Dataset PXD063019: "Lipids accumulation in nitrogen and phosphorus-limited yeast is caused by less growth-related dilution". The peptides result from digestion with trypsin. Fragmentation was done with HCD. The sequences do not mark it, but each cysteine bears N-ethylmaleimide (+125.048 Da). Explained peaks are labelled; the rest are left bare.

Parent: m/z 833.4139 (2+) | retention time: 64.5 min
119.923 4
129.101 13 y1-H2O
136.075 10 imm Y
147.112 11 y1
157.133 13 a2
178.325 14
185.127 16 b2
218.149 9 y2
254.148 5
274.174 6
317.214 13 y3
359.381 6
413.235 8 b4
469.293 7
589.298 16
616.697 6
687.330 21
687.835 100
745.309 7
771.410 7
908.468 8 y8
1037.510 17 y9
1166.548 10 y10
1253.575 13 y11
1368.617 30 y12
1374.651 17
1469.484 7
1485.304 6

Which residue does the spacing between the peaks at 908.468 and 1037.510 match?
The peaks are 129.042 apart, matching glutamate (E) with residue mass 129.043.

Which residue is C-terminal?
Lysine, i.e. K.

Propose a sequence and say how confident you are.
LALDSEEDAEYIVAK, firm, 99%

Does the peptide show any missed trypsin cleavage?
Missed sites: 0.

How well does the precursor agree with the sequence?
Calculated m/z 833.4145 implies an error of -0.7 ppm.

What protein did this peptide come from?
26S proteasome non-ATPase regulatory subunit 3 (AAT19DRAFT_11805, A0A2S9ZVL0, Rhodotorula toruloides), residues 433 to 447 (not unique: other genes encoding it, 3).